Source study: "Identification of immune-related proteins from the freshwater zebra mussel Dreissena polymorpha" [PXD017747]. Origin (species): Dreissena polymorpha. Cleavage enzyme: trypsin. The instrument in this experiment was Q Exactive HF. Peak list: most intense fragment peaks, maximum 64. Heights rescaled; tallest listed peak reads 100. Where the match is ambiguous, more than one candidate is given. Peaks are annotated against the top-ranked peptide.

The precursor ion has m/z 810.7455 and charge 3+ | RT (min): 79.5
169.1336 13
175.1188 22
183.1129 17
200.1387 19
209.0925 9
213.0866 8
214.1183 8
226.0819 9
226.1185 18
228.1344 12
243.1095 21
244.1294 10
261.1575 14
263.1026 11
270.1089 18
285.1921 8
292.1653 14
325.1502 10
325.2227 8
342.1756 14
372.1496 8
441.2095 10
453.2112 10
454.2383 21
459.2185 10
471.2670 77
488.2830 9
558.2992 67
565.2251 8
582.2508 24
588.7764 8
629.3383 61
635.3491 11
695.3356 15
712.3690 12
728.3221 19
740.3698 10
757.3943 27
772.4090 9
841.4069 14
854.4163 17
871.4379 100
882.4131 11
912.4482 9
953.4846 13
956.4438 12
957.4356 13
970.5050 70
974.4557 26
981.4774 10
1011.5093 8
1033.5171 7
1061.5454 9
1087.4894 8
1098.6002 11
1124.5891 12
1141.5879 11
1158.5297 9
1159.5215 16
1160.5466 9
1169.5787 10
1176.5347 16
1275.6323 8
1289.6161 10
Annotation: [(175.1188, "y1"), (471.2670, "y4"), (558.2992, "y5"), (629.3383, "y6"), (757.3943, "y7"), (871.4379, "y8"), (970.5050, "y9"), (228.1344, "b2"), (342.1756, "b3"), (712.3690, "b6"), (974.4557, "b8"), (1176.5347, "b10"), (1289.6161, "b11"), (454.2383, "y4-NH3"), (740.3698, "y7-NH3"), (854.4163, "y8-NH3"), (953.4846, "y9-NH3"), (1124.5891, "y10-NH3"), (325.1502, "b3-NH3"), (453.2112, "b4-NH3"), (582.2508, "b5-NH3"), (695.3356, "b6-NH3"), (956.4438, "b8-H2O"), (957.4356, "b8-NH3"), (1087.4894, "b9-H2O"), (1158.5297, "b10-H2O"), (200.1387, "a2"), (214.1183, "internal VN"), (243.1095, "internal NQ"), (261.1575, "internal LF"), (263.1026, "internal FD"), (285.1921, "internal LK[Carbamyl]"), (372.1496, "internal NQE")]
Top hit: QVNQELFDMALK[Carbamyl]VNQASPAQR
Posterior probability: 0.90
Other candidates: none close
Precursor error: +1.0 ppm; Share of listed intensity explained: 70%; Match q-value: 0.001; Protein match: Alpha-macroglobulin receptor-binding domain-containing protein (DPMN_187016, A0A9D4DN83); Species: Dreissena polymorpha; Precursor neutral mass: 2429.215 Da; Order not fixed by the main ion series: Q1-V2, Q4-L6, F7-D8, M9-A10, P18-Q20